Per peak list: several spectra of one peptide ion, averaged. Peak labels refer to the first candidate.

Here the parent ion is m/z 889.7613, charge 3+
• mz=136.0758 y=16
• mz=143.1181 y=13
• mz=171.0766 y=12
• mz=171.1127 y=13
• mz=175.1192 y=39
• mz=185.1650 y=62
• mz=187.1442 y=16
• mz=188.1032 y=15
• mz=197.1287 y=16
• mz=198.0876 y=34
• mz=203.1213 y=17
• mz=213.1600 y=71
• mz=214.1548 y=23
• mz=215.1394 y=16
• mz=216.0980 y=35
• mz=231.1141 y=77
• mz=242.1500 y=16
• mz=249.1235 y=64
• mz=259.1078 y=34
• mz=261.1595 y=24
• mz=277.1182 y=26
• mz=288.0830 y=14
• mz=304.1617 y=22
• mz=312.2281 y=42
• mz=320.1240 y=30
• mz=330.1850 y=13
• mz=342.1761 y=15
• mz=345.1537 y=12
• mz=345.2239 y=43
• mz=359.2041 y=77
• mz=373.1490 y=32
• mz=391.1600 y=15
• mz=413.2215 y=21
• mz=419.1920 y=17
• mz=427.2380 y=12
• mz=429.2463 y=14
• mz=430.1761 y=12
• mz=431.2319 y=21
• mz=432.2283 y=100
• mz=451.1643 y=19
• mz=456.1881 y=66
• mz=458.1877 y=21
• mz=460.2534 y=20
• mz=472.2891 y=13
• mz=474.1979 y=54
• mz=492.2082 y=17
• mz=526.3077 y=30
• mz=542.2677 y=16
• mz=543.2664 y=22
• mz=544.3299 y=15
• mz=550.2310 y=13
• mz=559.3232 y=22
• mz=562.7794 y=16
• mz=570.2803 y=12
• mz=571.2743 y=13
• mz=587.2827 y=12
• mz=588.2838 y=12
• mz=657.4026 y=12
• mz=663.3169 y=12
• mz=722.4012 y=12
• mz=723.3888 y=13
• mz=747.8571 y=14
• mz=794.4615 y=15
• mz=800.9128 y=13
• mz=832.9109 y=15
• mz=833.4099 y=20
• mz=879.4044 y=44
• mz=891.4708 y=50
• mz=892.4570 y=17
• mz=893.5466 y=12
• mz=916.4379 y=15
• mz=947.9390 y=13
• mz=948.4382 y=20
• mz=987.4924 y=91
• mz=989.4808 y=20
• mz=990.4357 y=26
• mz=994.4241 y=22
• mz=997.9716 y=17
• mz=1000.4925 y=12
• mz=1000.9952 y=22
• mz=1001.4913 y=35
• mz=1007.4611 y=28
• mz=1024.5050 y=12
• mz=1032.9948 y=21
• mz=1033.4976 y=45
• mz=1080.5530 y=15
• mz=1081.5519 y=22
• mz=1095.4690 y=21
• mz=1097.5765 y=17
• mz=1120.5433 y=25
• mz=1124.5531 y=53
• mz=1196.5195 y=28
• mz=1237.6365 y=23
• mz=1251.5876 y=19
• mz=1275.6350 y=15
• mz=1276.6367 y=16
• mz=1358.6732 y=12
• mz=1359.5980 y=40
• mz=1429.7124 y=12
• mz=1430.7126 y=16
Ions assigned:
  432.23 y4
  879.40 y9
  990.44 y10-17
  1007.46 y10
  1080.55 b9-17
  1097.58 b9
  1120.54 y11
  1251.59 y12
  1276.64 y23(2+)
Peptide matches:
* N(deam)N(deam)TIFHRVIN(deam)GFMIQGGGFEPGMK	fairly high, 90%
Formula: C119H179N31O35S2 | Calculated mass: 2666.2621 Da | Explained intensity: 11% | Cleavages seen: 7 of 23 | Source protein: Peptidyl-prolyl cis-trans isomerase B (ppiB, P23869) | Residues: 37-60 | Taxon: Escherichia coli | Order not shown by the fragments: N2-I9, N10-F12, G16-E20, P21-K24
Apparently also in the isolation window: EFNTIAVDDGIAM(ox)GHGGMLYSLPSR (3+, m/z 889.76): y1 175.12, b2 277.12, y3 359.20, b3 391.16, y4 472.29, b4 492.21, y5 559.32

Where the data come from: Sample from Escherichia coli. The experiment used HCD for fragmentation.